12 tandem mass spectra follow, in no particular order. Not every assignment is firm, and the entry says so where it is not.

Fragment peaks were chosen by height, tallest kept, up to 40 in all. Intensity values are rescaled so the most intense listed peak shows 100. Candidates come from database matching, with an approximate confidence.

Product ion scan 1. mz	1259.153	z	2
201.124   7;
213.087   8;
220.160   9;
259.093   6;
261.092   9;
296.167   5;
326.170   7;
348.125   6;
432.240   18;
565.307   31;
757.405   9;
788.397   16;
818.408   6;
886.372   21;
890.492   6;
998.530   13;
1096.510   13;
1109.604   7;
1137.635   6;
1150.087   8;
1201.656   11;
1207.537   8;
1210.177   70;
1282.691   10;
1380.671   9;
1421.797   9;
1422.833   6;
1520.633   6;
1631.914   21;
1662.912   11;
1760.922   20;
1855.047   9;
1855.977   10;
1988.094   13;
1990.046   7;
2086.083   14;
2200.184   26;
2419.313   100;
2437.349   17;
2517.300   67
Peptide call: SK[+4.0251]PDPEVGPLLGVQPLPGS[+79.9663]PTADR[+6.0201] (90%)
Mods: a SILAC label on K2, phosphorylation on S19 and a heavy SILAC label on R24; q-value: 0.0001; Protein: Zinc finger and BTB domain-containing protein 3 (ZBTB3, Q9H5J0); Species: Homo sapiens; Measured neutral mass: 2516.291 Da; Residues the ladder does not order: S1-K2, P3-D4, P5-V7, G8-L11, G12-Q14, P15-L16, P17-S19, P20-A22, D23-R24
Identified fragments: parent-98^2 (1210.177) | parent (2517.300) | y5 (565.307) | y22-98 (2200.184) | b16 (1631.914) | y8 (886.372) | y17 (1760.922) | b4 (432.240) | y8-98 (788.397) | y20 (2086.083) | y10 (1096.510) | y20-98 (1988.094) | y10-98 (998.530) | y17-98 (1662.912) | y13-98 (1282.691) | b2 (220.160) | b14 (1421.797) | y13 (1380.671) | b19-98 (1855.047) | b7 (757.405) | y11-17 (1207.537) | int PD (213.087) | int PEV (326.170) | b11 (1137.635) | y2 (296.167)

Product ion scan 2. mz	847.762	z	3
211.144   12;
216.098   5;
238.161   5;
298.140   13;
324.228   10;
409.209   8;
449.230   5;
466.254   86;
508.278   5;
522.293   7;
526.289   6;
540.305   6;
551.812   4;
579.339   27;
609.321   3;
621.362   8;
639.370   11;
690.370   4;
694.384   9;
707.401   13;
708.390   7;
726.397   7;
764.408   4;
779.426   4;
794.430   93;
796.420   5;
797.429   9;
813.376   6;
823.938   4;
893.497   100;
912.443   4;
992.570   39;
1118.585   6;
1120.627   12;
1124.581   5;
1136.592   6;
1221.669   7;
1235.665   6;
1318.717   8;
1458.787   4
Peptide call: VSEPLLSATSAS[+79.9663]PTQVVSQLPMGR[+6.0201] (85%) or VSEPLLSATS[+79.9663]ASPTQVVSQLPMGR[+6.0201] (10%)
Localization is not certain.
Mods: phosphorylation on S12 and a heavy SILAC label on R24; Protein: Myocardin-related transcription factor A (MRTFA, Q969V6); Species: Homo sapiens; Measured neutral mass: 2540.264 Da; Residues the ladder does not order: V1-L5, T9-S12, P21-M22, G23-R24
Identified fragments under the best match: y8 (893.497) | y7 (794.430) | y4 (466.254) | y9 (992.570) | y5 (579.339) | b3-18 (298.140) | y6 (707.401) | y10 (1120.627) | int PL (211.144) | b6 (639.370) | int PLL (324.228) | b8 (797.429) | y13-98^2 (694.384) | b6-18 (621.362) | y12 (1318.717) | b7 (726.397) | b7-18 (708.390) | y11 (1221.669) | b5 (526.289) | y2 (238.161) | y4-17 (449.230) | int SQ (216.098) | b5-18 (508.278) | y16-98^2 (823.938) | y6-17 (690.370) | y10-18^2 (551.812) | b8-18 (779.426) | y14-98 (1458.787)

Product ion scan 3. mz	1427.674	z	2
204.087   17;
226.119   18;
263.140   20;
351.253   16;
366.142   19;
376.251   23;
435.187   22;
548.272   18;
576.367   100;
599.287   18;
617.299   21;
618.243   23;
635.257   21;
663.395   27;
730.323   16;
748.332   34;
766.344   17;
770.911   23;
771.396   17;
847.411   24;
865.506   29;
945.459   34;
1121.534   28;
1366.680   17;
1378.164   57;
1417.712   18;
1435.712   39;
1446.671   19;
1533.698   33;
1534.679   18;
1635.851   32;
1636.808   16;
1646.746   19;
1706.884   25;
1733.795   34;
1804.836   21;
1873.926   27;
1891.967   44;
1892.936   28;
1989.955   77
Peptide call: SFAELSMVGQASISGSEDIT[+79.9663]TSPQLSK[+4.0251] (40%) or SFAELSMVGQASISGSEDITT[+79.9663]SPQLSK[+4.0251] (25%) or SFAELSMVGQASISGSEDITTS[+79.9663]PQLSK[+4.0251] (15%) or SFAELSMVGQASISGS[+79.9663]EDITTSPQLSK[+4.0251] (10%)
Localization is not certain.
Protein: Chromodomain-helicase-DNA-binding protein 7 (CHD7, Q9P2D1); Species: Homo sapiens; Measured neutral mass: 2853.333 Da
Identified fragments under the best match: y5 (576.367) | y19 (1989.955) | y19-98 (1891.967) | y14-98 (1435.712) | b7-18 (748.332) | y16 (1733.795) | y8 (945.459) | y14 (1533.698) | y16-98 (1635.851) | b11 (1121.534) | y6 (663.395) | y17-98 (1706.884) | b8-18 (847.411) | b4 (435.187) | b6-18 (617.299) | y17 (1804.836) | y13 (1446.671) | b5 (548.272) | int PQ (226.119) | b7 (766.344) | y3 (351.253)

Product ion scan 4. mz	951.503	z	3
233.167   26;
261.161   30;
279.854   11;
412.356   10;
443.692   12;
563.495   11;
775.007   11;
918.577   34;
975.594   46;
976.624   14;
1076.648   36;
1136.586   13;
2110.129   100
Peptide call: LFLASLPGSTHS[+79.9663]TAAELTGPSLVEVLR[+6.0201] (20%) or LFLASLPGS[+79.9663]THSTAAELTGPSLVEVLR[+6.0201] (15%) or LFLASLPGSTHST[+79.9663]AAELTGPSLVEVLR[+6.0201] (10%) or LFLASLPGST[+79.9663]HSTAAELTGPSLVEVLR[+6.0201] (10%) or none of these (45%)
Localization is not certain.
Measured neutral mass: 2851.487 Da
Identified fragments under the best match: y21-98 (2110.129) | y9 (975.594) | y10 (1076.648) | y8 (918.577) | b2 (261.161) | a2 (233.167)

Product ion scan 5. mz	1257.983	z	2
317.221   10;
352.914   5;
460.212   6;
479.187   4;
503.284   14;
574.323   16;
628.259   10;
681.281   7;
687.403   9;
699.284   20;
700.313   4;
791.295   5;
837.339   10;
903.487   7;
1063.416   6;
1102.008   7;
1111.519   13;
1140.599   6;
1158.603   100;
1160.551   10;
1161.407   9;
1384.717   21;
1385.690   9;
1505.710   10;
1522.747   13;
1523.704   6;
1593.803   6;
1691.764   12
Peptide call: S[+79.9663]DDGLSAAS[+79.9663]S[+79.9663]PEPGTSELAGEGLK (50%) or SDDGLS[+79.9663]AAS[+79.9663]S[+79.9663]PEPGTSELAGEGLK (35%) or none of these (15%)
Localization is not certain.
Protein: B-cell lymphoma/leukemia 11B (BCL11B, Q9C0K0); Species: Homo sapiens; Measured neutral mass: 2513.951 Da
Identified fragments under the best match: y12 (1158.603) | y14 (1384.717) | b8-98 (699.284) | y6 (574.323) | y5 (503.284) | y17-98 (1691.764) | b7-98 (628.259) | y3 (317.221) | y7 (687.403) | y9 (903.487) | y12-18 (1140.599)

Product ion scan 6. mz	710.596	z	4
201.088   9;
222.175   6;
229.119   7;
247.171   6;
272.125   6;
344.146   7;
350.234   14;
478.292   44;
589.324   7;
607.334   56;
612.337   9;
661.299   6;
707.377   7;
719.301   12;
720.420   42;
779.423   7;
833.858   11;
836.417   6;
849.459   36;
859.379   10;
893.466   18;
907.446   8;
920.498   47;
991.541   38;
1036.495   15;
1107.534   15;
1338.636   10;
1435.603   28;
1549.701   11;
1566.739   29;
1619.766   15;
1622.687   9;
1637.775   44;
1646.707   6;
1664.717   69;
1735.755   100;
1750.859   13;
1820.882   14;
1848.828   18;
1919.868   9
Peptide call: NK[+4.0251]S[+79.9663]EDSTK[+4.0251]DDIDLDALAAEIEGAGAAK[+4.0251] (45%) or NK[+4.0251]SEDS[+79.9663]TK[+4.0251]DDIDLDALAAEIEGAGAAK[+4.0251] (30%) or NK[+4.0251]SEDST[+79.9663]K[+4.0251]DDIDLDALAAEIEGAGAAK[+4.0251] (20%)
Localization is not certain.
Protein: Eukaryotic translation initiation factor 5B (EIF5B, O60841); Species: Homo sapiens; Measured neutral mass: 2838.355 Da
Identified fragments under the best match: b15 (1735.755) | b14 (1664.717) | y7 (607.334) | y10 (920.498) | b15-98 (1637.775) | y6 (478.292) | y8 (720.420) | y11 (991.541) | y9 (849.459) | b14-98 (1566.739) | b16 (1848.828) | y4 (350.234) | b16-98 (1750.859) | b13 (1549.701) | b12-98 (1338.636) | b15-18^2 (859.379) | int AE (201.088) | b17 (1919.868) | int DDI (344.146) | y7-18 (589.324) | int DI (229.119) | b11^2 (661.299) | y2 (222.175) | b2 (247.171) | b14-18 (1646.707) | int AAE (272.125)

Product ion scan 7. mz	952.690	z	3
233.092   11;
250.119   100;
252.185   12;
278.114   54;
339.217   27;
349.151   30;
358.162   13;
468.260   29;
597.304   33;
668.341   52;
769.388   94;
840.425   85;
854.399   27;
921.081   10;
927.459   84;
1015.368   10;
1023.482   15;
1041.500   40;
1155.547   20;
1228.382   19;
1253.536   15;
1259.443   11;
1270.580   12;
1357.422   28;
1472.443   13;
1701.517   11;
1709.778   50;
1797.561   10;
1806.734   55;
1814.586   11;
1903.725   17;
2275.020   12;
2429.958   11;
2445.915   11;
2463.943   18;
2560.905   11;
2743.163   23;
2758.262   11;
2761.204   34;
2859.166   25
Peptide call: NYAES[+79.9663]DHSEDEDNDNNSATAEESTK[+4.0251] (55%) or NYAESDHS[+79.9663]EDEDNDNNSATAEESTK[+4.0251] (40%)
Localization is not certain.
Protein: Arginine-glutamic acid dipeptide repeats protein (RERE, Q9P2R6); Species: Homo sapiens; Measured neutral mass: 2855.048 Da
Identified fragments under the best match: a2 (250.119) | y7 (769.388) | y8 (840.425) | y9 (927.459) | b2 (278.114) | y6 (668.341) | y10 (1041.500) | y5 (597.304) | b3 (349.151) | y4 (468.260) | b11 (1357.422) | y3 (339.217) | y11 (1155.547) | b10 (1228.382) | y10-18 (1023.482) | y12-17 (1253.536) | b12 (1472.443) | y12 (1270.580) | y2 (252.185) | b14 (1701.517) | b9-98 (1015.368) | b15-18 (1797.561)

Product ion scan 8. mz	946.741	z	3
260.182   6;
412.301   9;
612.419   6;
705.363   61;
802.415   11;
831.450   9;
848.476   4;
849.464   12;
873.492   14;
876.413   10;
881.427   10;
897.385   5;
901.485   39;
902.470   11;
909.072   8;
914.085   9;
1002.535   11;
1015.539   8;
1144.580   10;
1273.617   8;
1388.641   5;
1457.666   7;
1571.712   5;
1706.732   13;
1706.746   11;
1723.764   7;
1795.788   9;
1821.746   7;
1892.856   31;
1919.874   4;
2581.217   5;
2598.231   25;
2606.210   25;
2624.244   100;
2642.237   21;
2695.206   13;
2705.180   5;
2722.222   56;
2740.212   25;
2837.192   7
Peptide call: R[+6.0201]PTETNPVTS[+79.9663]NS[+79.9663]DEEC[+57.0215]NETVK[+4.0251]EK[+4.0251] (95%)
Mods: a heavy SILAC label on R1, phosphorylation on S10, phosphorylation on S12, carbamidomethylation on C16, a SILAC label on K21 and a SILAC label on K23; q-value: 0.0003; Protein: Transcriptional regulator ATRX (ATRX, P46100); Species: Homo sapiens; Measured neutral mass: 2837.201 Da; Residues the ladder does not order: R1-P2, T3-N6, S10-S12, C16-E18, T19-V20, K21-K23
Identified fragments: b6 (705.363) | b8 (901.485) | a8 (873.492) | b7 (802.415) | b9 (1002.535) | y9 (1144.580) | y3 (412.301) | parent-98^3 (914.085) | y8 (1015.539) | y10 (1273.617) | y12-98 (1457.666) | y5 (612.419) | b2 (260.182) | y11 (1388.641) | y13-98 (1571.712)

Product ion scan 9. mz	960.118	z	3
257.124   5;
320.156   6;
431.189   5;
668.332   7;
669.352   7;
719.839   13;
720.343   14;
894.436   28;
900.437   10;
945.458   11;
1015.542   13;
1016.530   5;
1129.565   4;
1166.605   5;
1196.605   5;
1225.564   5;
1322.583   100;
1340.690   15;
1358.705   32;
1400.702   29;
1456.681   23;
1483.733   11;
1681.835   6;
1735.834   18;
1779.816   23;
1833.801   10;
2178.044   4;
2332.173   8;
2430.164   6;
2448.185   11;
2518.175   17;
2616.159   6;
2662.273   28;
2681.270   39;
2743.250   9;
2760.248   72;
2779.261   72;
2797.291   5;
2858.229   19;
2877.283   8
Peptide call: SSQQPAASTQLPTT[+79.9663]PSSNPSGLNQHTR[+6.0201] (85%) or none of these (15%)
Mods: phosphorylation on T14 and a heavy SILAC label on R27; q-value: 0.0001; Protein: Peptide-N(4)-(N-acetyl-beta-glucosaminyl)asparagine amidase (NGLY1, Q96IV0); Species: Homo sapiens; Measured neutral mass: 2877.332 Da; Residues the ladder does not order: S1-Q4, P5-L11, T13-T14, P15-N18, P19-R27
Identified fragments: y13 (1400.702) | y16 (1779.816) | y9 (1015.542) | y14-98 (1483.733) | y23 (2448.185) | y23-18 (2430.164) | y16-98 (1681.835) | b12 (1196.605) | b4 (431.189)

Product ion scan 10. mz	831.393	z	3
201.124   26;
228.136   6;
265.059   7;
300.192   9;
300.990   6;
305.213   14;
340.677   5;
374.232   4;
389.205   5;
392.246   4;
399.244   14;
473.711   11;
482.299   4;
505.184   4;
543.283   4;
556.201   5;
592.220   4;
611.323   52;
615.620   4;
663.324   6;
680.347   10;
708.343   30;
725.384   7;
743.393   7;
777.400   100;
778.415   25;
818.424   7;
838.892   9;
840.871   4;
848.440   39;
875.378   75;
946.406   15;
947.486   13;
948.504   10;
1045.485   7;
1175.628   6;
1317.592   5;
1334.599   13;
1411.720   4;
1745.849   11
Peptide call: SLVQDSLSTNSSDLVAPS[+79.9663]PDAFR[+6.0201] (99%)
Mods: phosphorylation on S18 and a heavy SILAC label on R23; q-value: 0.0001; Protein: TP53-binding protein 1 (TP53BP1, Q12888); Species: Homo sapiens; Measured neutral mass: 2491.157 Da; Residues the ladder does not order: S1-L2, Q4-D5, S6-L7, S8-D13, P17-S18, P19-D20, A21-R23
Identified fragments: y7-98 (777.400) | y7 (875.378) | y5 (611.323) | y8-98 (848.440) | b2 (201.124) | y8 (946.406) | y3 (399.244) | b13 (1334.599) | y8^2 (473.711) | y6-98 (680.347) | b3 (300.192) | y9 (1045.485) | b7 (743.393) | b7-18 (725.384) | int PS[+79.9663] (265.059) | y11-98 (1175.628) | int VQ (228.136) | y6-98^2 (340.677) | y7-98^2 (389.205) | b13-17 (1317.592) | b5 (543.283)

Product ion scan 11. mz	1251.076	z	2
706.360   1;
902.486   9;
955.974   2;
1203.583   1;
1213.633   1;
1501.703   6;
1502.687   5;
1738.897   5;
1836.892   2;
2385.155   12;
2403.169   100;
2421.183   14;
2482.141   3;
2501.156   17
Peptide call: SIYEGDESFR[+6.0201]ELS[+79.9663]PVSFQYR[+6.0201] (85%) or none of these (15%)
Mods: a heavy SILAC label on R10, phosphorylation on S13 and a heavy SILAC label on R20; Protein: RWD domain-containing protein 4 (RWDD4, Q6NW29); Species: Homo sapiens; Measured neutral mass: 2500.137 Da; Residues the ladder does not order: S1-D6, E7-S13, P14-V15, S16-R20
Identified fragments: parent (2501.156) | y7 (902.486) | b13-98 (1501.703) | y14-98 (1738.897) | y14 (1836.892) | y16-98^2 (955.974) | y5 (706.360) | y10-98 (1213.633)

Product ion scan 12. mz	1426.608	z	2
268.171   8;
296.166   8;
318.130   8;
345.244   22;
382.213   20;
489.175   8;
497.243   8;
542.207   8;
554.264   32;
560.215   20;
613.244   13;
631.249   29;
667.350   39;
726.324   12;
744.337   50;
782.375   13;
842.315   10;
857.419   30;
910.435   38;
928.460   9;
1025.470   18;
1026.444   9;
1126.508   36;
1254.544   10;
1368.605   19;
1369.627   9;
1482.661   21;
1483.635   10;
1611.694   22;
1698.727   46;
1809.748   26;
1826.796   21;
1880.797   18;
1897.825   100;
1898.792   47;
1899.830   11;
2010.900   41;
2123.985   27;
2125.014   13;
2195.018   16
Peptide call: SNSS[+79.9663]MAALIAQSENNQTDQDLGDNSR[+6.0201] (45%) or S[+79.9663]NSSMAALIAQSENNQTDQDLGDNSR[+6.0201] (30%) or SNS[+79.9663]SMAALIAQSENNQTDQDLGDNSR[+6.0201] (25%)
Localization is not certain.
Protein: Protein AF-10 (MLLT10, P55197); Species: Homo sapiens; Measured neutral mass: 2851.201 Da
Identified fragments under the best match: y17 (1897.825) | b8-98 (744.337) | y15 (1698.727) | y18 (2010.900) | y6 (667.350) | y8 (910.435) | y10 (1126.508) | y5 (554.264) | b9-98 (857.419) | b7-98 (631.249) | y19 (2123.985) | b17-18 (1809.748) | y14 (1611.694) | y16 (1826.796) | y13 (1482.661) | y3 (382.213) | b6-98 (560.215) | y12 (1368.605) | y17-17 (1880.797) | y9 (1025.470) | y20 (2195.018) | y7 (782.375) | y11 (1254.544) | b8 (842.315) | b10-98 (928.460) | b10 (1026.444) | y2 (268.171) | y4 (497.243) | b5-98 (489.175)

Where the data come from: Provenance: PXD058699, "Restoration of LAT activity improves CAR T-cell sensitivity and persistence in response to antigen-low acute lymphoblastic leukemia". Organism(s): Homo sapiens. SDS/TCEP lysis, SP3 digestion with Lys-C/trypsin, TiO2 then Fe-NTA phosphopeptide enrichment, high-pH C18 fractionation into 12 concatenated fractions; SILAC (light/medium/heavy) analysed on Q Exactive HF-X. Protein cleavage by trypsin. Instrument for these spectra: Q Exactive HF-X. Peaks come from MaxQuant's processed lists, in which most multiply charged fragments are given as 1+.